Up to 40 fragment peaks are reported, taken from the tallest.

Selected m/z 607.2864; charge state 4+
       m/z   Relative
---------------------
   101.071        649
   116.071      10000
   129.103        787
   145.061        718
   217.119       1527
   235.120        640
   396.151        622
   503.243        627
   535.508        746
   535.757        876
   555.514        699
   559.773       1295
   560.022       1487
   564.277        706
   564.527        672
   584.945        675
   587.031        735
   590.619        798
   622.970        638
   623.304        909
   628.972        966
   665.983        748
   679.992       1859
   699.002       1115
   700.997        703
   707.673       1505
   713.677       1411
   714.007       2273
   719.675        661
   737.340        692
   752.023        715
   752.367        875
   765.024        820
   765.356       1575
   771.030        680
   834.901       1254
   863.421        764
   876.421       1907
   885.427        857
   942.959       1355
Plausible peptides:
1. DGPGSQPGTHPHPHPHPHPGGQTP (weak)
Fragment ions: y1 (116.07); y2 (217.12); y18++ (942.96); y18+++ (628.97); y21+++ (719.68); y22+++ (752.02); y22++++ (564.28); b22+++ (737.34); b23+++ (771.03); y17-H2O++ (885.43); b5-H2O (396.15); a2 (145.06); internal PHPHPG (623.30); Q immonium (101.07); y22++++ isotope (564.53)

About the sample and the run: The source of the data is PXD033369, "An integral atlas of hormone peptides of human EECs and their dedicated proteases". This one is from Homo sapiens. Lysates: urea lysis, methanol/chloroform peptide extraction; supernatants acidified. Reduction/alkylation, Oasis HLB SPE. Nano-LC C18 (Poroshell 50 cm), 95 min gradient, Orbitrap Exploris 480 DDA, stepped HCD. The sample: genotype: wild type. There was no protease digestion in this experiment. Data were collected on Orbitrap Exploris 480.